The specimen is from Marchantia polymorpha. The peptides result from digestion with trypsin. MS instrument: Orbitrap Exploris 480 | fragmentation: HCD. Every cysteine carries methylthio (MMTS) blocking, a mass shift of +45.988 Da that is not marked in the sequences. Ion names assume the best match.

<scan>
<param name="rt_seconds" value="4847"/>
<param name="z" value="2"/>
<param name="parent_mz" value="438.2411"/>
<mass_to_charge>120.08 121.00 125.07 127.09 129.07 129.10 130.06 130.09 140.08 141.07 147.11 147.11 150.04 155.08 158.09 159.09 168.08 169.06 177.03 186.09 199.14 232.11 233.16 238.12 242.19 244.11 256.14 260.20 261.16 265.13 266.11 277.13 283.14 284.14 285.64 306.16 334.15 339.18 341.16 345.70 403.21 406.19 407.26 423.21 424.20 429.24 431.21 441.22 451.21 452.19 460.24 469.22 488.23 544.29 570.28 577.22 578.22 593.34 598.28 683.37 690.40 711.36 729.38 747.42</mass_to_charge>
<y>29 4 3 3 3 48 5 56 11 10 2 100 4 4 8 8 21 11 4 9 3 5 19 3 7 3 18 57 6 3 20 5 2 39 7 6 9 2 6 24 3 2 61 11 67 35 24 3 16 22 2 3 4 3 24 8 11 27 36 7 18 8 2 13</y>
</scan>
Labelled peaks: 147.11 is y1 +K; 260.20 is y2 +L; 407.26 is y3 +F; 593.34 is y4 +W; 690.40 is y5 +P; 345.70 is y5^2; 747.42 is y6 +G; 186.09 is b2 +QG; 283.14 is b3 +P; 469.22 is b4 +W; 129.10 is y1-H2O; 130.09 is y1-NH3; 242.19 is y2-H2O; 168.08 is b2-H2O; 169.06 is b2-NH3; 265.13 is b3-H2O; 266.11 is b3-NH3; 451.21 is b4-H2O; 452.19 is b4-NH3; 598.28 is b5-H2O; 711.36 is b6-H2O; 158.09 is a2; 441.22 is a4; 429.24 is p-H2O^2; 127.09 is int. GP-CO; 155.08 is int. GP; 233.16 is int. FL-CO; 256.14 is int. PW-CO; 261.16 is int. FL; 284.14 is int. PW; 306.16 is int. WF-CO; 334.15 is int. WF; 341.16 is int. GPW; 431.21 is int. PWF; 488.23 is int. GPWF; 544.29 is int. PWFL; 120.08 is imm(F); 159.09 is imm(W)
Putative peptide: QGPWFLK
Match confidence: 0.99
Not ruled out: nothing close
Modifications: none
Formula: C44H62N10O9
Calculated mass: 874.4701 Da
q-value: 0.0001
Species: Marchantia polymorpha
Observed mass: 874.468 Da
Residues the ladder does not order: none